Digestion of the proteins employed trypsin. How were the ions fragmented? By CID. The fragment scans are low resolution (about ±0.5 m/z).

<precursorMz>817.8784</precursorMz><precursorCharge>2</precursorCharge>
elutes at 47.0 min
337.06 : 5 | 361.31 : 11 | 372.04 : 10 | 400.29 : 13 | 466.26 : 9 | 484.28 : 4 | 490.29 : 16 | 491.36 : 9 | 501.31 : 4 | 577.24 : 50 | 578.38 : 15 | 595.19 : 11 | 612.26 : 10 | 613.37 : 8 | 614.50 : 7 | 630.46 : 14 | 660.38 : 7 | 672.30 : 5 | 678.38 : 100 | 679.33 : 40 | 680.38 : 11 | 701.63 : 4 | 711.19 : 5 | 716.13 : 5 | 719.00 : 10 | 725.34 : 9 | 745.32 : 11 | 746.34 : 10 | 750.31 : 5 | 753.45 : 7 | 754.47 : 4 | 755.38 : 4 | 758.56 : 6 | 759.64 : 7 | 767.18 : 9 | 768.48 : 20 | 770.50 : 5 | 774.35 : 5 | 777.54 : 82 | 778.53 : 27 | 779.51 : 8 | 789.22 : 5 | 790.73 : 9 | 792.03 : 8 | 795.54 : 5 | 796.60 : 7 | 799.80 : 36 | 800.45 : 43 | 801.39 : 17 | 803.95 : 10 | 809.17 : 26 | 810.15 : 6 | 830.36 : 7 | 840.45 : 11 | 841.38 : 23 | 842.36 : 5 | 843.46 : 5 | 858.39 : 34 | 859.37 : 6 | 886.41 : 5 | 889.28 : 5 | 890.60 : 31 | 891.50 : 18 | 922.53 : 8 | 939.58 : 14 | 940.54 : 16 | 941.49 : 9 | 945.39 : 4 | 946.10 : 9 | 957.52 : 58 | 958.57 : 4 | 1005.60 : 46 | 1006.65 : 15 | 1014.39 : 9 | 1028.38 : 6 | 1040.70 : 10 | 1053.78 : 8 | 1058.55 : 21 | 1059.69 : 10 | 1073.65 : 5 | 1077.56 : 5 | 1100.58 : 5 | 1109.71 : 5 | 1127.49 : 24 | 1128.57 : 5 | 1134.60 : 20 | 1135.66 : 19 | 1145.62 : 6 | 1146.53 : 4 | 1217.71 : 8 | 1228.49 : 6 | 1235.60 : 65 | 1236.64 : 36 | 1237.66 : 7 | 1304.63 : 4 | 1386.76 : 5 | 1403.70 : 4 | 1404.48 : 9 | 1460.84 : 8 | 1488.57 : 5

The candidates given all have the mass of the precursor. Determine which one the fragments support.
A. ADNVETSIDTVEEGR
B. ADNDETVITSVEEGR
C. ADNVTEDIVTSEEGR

Choice C, ADNVTEDIVTSEEGR. How many b and y ions does each candidate match? 12 for A, 10 for B and 20 for C.

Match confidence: very strong, 99%
Peak identities:
678.38,y6
777.54,y7
1235.60,y11
957.52,b9
577.24,y5
1005.60,y9
679.33,y6 isotope
1236.64,y11 isotope
858.39,b8
890.60,y8
778.53,y7 isotope
809.17,p-H2O 2+
1127.49,b11-H2O
841.38,b8-NH3
1058.55,b10
1134.60,y10
891.50,y8 isotope
940.54,b9-NH3
490.29,y4
578.38,y5 isotope
1006.65,y9 isotope
630.46,b6
939.58,b9-H2O
400.29,b4
361.31,y3
840.45,b8-H2O
745.32,b7
1059.69,b10 isotope
612.26,b6-H2O
941.49,b9-NH3 isotope
1460.84,b14
660.38,y6-H2O
1145.62,b11
859.37,b8 isotope
1386.76,b13-NH3
842.36,b8-NH3 isotope
484.28,b5-NH3
958.57,b9 isotope
1403.70,b13
1146.53,b11 isotope
501.31,b5